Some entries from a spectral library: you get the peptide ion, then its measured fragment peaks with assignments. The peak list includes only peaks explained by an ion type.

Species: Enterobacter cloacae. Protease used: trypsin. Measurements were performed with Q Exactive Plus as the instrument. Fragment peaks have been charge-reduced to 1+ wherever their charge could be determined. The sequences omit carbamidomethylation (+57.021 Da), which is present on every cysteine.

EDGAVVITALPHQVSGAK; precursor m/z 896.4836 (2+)
(129.102) 7 "y1-H2O"
(187.144) 9 "internal IT-CO"
(215.139) 10 "internal IT"
(228.135) 9 "internal QV"
(244.093) 8 "internal DGA"
(284.088) 6 "b3-H2O"
(302.098) 4 "b3"
(327.204) 10 "internal GAVV"
(343.163) 13 "internal DGAV"
(345.143) 5 "a4"
(355.125) 16 "b4-H2O"
(362.205) 6 "y4"
(373.137) 23 "b4"
(444.212) 10 "a5"
(454.196) 16 "b5-H2O"
(472.206) 22 "b5"
(553.265) 6 "b6-H2O"
(571.269) 13 "b6"
(589.335) 5 "y6"
(726.395) 4 "y7"
(823.443) 100 "y8"
(936.535) 13 "y9"
(1007.574) 25 "y10"
(1108.611) 66 "y11"
(1221.700) 67 "y12"
(1320.767) 40 "y13"
Confidence in the match: 0.99